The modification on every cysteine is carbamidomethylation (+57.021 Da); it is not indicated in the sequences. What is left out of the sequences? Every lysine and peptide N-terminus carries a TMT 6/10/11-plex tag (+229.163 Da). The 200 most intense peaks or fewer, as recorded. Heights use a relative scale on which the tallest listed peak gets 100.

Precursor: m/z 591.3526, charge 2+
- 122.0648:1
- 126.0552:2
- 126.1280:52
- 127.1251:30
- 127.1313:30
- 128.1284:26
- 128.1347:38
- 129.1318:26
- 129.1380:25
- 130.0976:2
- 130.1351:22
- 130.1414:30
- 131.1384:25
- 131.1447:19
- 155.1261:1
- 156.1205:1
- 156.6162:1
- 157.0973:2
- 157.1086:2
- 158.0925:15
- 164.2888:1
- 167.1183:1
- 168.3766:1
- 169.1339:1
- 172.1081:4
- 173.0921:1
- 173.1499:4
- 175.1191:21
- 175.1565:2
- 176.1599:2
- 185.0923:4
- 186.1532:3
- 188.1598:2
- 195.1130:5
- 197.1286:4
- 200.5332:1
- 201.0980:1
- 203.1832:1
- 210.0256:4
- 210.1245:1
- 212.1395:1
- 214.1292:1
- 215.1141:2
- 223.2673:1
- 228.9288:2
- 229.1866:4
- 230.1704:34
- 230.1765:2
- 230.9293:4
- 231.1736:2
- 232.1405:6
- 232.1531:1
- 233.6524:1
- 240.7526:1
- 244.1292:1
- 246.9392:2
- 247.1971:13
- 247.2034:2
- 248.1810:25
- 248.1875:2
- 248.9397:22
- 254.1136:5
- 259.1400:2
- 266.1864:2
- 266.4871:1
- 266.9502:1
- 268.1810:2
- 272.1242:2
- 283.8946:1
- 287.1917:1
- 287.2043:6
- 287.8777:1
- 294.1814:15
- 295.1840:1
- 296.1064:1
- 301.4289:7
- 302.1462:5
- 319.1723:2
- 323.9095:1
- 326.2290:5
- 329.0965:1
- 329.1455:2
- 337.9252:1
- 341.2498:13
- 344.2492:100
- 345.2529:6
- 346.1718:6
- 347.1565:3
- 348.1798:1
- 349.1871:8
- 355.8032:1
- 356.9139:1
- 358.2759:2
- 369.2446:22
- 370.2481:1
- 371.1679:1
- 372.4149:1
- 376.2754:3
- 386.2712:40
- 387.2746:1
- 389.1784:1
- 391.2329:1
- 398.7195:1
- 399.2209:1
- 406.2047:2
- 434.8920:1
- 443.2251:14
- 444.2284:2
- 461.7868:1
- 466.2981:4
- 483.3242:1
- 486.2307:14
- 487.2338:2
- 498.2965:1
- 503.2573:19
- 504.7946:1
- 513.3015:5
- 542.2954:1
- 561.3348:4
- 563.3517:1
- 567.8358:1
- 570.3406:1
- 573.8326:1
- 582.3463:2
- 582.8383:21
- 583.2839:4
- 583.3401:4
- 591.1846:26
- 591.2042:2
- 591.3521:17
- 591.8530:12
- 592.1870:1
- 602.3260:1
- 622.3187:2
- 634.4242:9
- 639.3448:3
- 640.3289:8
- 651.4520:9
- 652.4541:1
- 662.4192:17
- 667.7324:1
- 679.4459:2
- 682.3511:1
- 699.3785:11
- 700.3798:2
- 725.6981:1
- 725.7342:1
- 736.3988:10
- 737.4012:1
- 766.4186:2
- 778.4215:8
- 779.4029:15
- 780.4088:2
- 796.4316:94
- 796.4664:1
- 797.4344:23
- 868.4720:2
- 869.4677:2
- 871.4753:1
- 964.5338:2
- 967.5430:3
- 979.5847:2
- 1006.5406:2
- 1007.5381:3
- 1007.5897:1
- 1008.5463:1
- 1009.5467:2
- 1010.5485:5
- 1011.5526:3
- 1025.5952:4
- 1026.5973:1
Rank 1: RPPVPSSGR
Confidence: firm
Modifications: only the fixed ones; Chemical formula: C48[13C]4H89N16[15N]O14; Theoretical neutral mass: 1180.6879 Da; Mass error: +2.3 ppm; Matched intensity: 62%; Bonds covered: 8 of 8; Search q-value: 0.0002; Organism: Mus musculus; Observed mass: 1180.691 Da; Order not fixed by the main ion series: none
Interpreted peaks:
796.43 y8+
126.13 reporter
386.27 b1+
128.13 reporter
230.17 tag ion
127.13 reporter
127.13 reporter
130.14 reporter
128.13 reporter
129.13 reporter
129.14 reporter
131.14 reporter
797.43 y8+ 13C
130.14 reporter
175.12 y1+
582.84 prec-NH3++
503.26 y5+
131.14 reporter
591.35 prec++
662.42 b4-NH3+
294.18 int. PPV
779.40 y8-NH3+
158.09 y1-NH3+
486.23 y5-NH3+
591.85 prec++ 13C
699.38 y7+
651.45 a4+
778.42 y8-H2O+
232.14 y2+
254.11 int. PSS-H2O
302.15 y3-NH3+
583.34 prec-NH3++ 13C
466.30 b2-NH3+
157.11 y1-H2O+
780.41 y8-NH3+ 13C
582.35 prec-H2O++
319.17 y3+
358.28 a1+
406.20 y4+
487.23 y5-NH3+ 13C
679.45 b4+
231.17 tag ion 13C
979.58 a8+
329.15 int. PSSG
215.11 y2-NH3+
272.12 int. PSS
700.38 y7+ 13C
387.27 b1+ 13C
389.18 y4-NH3+
602.33 y6+
295.18 int. PPV 13C
682.35 y7-NH3+
1007.59 b8+
563.35 b3-NH3+
214.13 y2-H2O+
391.23 int. PPVP
398.72 y8++
483.32 b2+
652.45 a4+ 13C
399.22 y8++ 13C

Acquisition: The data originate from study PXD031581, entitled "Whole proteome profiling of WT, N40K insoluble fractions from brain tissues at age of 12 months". Sample source (organism): Mus musculus. Peptides were generated by digestion with trypsin. Peptides were fragmented with HCD and the spectra were recorded on Q Exactive HF.